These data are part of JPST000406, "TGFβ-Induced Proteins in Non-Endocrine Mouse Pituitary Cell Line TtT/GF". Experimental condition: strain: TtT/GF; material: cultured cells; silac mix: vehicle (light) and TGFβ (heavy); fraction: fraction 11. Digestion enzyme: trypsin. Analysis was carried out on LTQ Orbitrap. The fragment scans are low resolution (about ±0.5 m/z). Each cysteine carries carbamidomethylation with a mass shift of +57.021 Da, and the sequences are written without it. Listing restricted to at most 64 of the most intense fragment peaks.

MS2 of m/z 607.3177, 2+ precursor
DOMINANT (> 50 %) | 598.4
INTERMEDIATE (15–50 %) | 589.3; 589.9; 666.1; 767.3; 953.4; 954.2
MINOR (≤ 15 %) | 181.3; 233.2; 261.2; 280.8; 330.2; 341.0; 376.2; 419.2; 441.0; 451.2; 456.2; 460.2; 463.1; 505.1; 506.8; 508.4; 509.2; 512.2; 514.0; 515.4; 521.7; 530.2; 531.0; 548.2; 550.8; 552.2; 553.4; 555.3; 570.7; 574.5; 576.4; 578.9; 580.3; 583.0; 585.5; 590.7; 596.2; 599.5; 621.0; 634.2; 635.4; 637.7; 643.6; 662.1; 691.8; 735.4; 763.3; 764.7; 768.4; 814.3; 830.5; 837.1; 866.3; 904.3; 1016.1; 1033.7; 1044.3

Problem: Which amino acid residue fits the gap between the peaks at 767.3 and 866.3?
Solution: The observed gap, 99.0, agrees with the residue mass of valine (V), 99.1.

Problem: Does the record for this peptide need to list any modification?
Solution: Yes, list a heavy SILAC label on R11.

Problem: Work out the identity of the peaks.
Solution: 552.2: y5, 666.1: y6 +N, 767.3: y7 +T, 866.3: y8 +V, 953.4: y9 +S, 550.8: y10 2+ +F, 261.2: b2 +IF, 548.2: b5 +SVT, 330.2: b3-H2O, 530.2: b5-H2O, 419.2: a4, 598.4: parent-H2O 2+, 768.4: y7 13C, 954.2: y9 13C

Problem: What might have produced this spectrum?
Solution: IFSVTNGGQER[Label:13C(6)] (prob. 99%)

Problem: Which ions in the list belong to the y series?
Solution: y5, y6, y7, y8, y9 and y10.

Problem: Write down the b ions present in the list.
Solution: b2 and b5.

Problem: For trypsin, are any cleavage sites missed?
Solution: Zero missed sites.